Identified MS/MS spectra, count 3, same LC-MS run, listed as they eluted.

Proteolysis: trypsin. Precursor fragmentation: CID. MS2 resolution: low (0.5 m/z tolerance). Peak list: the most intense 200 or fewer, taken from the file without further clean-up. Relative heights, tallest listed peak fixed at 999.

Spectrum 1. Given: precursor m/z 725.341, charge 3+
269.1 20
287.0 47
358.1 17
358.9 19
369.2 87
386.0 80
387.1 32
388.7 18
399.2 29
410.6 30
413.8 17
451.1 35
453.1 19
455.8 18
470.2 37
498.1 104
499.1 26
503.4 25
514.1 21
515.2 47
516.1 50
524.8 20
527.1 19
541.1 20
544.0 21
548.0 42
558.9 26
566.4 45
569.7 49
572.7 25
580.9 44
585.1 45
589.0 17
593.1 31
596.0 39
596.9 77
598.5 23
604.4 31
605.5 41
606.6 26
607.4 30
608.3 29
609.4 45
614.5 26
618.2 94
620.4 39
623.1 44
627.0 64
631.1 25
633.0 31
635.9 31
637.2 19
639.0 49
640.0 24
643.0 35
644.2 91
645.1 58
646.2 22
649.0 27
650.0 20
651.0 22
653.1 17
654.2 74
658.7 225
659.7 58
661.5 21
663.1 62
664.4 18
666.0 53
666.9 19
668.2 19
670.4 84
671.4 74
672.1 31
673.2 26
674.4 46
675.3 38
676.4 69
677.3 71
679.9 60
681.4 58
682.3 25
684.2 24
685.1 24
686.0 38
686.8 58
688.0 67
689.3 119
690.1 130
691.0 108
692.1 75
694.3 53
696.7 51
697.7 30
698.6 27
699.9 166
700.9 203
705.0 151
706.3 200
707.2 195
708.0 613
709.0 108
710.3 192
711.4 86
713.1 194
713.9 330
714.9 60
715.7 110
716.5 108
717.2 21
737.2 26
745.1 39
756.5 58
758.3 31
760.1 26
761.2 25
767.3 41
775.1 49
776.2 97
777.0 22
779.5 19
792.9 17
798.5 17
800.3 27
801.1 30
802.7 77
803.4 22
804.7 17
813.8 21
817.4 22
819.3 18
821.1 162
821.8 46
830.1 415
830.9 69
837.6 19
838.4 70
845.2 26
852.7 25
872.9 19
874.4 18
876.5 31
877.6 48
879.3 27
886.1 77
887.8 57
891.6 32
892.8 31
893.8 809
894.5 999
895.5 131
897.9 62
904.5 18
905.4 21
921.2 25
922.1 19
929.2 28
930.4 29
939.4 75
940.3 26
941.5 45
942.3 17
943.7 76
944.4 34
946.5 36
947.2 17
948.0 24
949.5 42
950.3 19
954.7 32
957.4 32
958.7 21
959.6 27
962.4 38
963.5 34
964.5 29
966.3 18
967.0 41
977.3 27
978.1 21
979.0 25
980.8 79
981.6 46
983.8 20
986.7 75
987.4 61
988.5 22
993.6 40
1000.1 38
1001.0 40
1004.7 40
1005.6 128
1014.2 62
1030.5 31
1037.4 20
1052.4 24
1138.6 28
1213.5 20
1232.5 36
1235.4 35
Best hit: EATDVFIWC[Carbamidomethyl]LTQSPESYK (99%)
PTMs: carbamidomethylation on C9 | Formula: C98H144N22O32S | Theoretical neutral mass: 2173.0038 Da | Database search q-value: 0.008
Fragment annotation: y6 = 710.3 | y7 = 838.4 | y8 = 939.4 | y11^2 = 699.9 | y13^2 = 830.1 | b5 = 516.1 | b8 = 962.4 | b10^2 = 618.2 | y13-H2O^2 = 821.1 | b5-H2O = 498.1 | b17-H2O^2 = 1005.6 | b7 or b13^2 = 776.2 | b5-H2O iso1 = 499.1 | y6 iso1 = 711.4 | y8 iso1 = 940.3

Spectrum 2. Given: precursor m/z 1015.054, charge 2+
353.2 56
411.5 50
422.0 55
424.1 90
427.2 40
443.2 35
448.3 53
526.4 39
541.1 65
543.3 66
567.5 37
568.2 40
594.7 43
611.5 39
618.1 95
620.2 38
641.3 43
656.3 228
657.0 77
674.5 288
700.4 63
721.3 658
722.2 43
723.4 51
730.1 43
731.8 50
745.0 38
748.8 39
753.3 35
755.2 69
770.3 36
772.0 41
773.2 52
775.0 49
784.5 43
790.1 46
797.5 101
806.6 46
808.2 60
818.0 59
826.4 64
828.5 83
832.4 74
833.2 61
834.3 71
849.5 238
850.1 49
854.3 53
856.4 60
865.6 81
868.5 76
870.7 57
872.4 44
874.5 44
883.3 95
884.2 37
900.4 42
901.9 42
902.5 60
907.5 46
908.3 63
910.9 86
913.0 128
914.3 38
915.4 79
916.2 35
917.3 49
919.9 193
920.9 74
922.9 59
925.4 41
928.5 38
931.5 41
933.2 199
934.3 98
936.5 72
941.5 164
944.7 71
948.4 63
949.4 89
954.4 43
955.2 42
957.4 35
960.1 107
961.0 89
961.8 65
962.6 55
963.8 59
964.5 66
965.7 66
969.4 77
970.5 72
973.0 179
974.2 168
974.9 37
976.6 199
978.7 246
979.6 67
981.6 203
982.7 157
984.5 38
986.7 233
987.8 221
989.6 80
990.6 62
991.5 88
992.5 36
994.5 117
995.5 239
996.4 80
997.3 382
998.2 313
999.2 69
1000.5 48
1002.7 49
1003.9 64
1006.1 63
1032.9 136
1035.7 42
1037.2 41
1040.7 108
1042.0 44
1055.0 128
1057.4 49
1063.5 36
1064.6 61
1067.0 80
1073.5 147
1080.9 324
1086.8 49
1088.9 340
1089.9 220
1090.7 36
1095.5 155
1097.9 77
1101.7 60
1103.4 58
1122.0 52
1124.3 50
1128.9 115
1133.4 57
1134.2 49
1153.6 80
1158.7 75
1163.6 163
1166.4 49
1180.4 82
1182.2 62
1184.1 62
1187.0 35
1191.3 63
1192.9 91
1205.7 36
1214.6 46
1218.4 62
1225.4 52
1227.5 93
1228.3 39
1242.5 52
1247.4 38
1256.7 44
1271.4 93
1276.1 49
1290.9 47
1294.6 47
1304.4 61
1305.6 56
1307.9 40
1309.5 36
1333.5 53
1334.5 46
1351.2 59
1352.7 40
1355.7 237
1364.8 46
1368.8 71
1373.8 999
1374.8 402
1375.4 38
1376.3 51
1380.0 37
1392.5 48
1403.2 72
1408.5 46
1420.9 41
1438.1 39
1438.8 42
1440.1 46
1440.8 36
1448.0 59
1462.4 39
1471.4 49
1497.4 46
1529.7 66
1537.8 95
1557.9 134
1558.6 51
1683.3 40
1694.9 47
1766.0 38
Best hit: AVDSVALPIYQVVPELGMK (90%)
PTMs: none | Formula: C93H153N21O27S | Theoretical neutral mass: 2028.0965 Da | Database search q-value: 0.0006
Fragment annotation: y4 = 448.3 | y6 = 674.5 | y10 = 1163.6 | y12 = 1373.8 | y14 = 1557.9 | b6 = 543.3 | b7 = 656.3 | b12 = 1256.7 | b13 = 1355.7 | b16 = 1694.9 | y12 iso1 = 1374.8

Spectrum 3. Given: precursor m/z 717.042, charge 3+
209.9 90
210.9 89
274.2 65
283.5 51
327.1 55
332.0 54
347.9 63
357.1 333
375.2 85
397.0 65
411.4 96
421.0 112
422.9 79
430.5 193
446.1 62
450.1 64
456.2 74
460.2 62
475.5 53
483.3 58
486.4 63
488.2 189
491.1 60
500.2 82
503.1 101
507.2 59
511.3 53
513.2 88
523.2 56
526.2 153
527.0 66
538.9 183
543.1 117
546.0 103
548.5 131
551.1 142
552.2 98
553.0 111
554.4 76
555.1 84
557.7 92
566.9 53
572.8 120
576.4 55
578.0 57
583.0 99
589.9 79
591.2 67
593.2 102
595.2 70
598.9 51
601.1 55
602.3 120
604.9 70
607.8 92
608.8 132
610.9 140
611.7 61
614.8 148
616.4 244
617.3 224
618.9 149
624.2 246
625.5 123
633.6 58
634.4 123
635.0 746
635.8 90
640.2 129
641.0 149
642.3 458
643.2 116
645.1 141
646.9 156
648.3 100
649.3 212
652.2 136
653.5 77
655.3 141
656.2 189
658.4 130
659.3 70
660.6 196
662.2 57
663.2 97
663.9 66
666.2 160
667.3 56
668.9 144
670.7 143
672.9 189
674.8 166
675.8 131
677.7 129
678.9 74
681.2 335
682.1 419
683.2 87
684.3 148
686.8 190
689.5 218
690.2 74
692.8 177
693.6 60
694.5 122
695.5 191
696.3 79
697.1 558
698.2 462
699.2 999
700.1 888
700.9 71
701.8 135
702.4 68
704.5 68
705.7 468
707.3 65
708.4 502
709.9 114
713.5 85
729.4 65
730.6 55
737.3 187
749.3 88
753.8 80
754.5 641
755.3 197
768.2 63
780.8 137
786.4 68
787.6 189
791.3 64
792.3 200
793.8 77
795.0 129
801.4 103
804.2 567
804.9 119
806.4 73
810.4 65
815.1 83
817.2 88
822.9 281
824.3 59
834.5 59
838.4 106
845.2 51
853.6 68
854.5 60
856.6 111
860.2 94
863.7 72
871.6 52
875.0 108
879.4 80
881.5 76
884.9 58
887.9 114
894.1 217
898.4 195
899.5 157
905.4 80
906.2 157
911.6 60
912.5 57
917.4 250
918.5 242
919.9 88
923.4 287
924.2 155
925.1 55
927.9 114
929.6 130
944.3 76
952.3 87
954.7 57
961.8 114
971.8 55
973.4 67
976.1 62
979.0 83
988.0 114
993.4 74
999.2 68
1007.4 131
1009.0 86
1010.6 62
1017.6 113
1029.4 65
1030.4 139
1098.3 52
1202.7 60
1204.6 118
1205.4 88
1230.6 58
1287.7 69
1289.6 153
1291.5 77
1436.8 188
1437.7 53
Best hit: GALTSLVSSLSSEGFPQLAER (90%)
PTMs: none | Formula: C93H153N25O33 | Theoretical neutral mass: 2148.1063 Da | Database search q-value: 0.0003
Fragment annotation: y3 = 375.2 | y4 = 488.2 | y5 = 616.4 | y6 = 713.5 | y8 = 917.4 | y11^2 = 610.9 | y14^2 = 754.5 | y15^2 = 804.2 | b7 = 642.3 | b8 = 729.4 | b14 = 1289.6 | b15 = 1436.8 | b18^2 = 887.9 | b19^2 = 923.4 | b20^2 = 988.0 | y6^2 or y3-H2O = 357.1 | b7 iso1 = 643.2 | b15 iso1 = 1437.7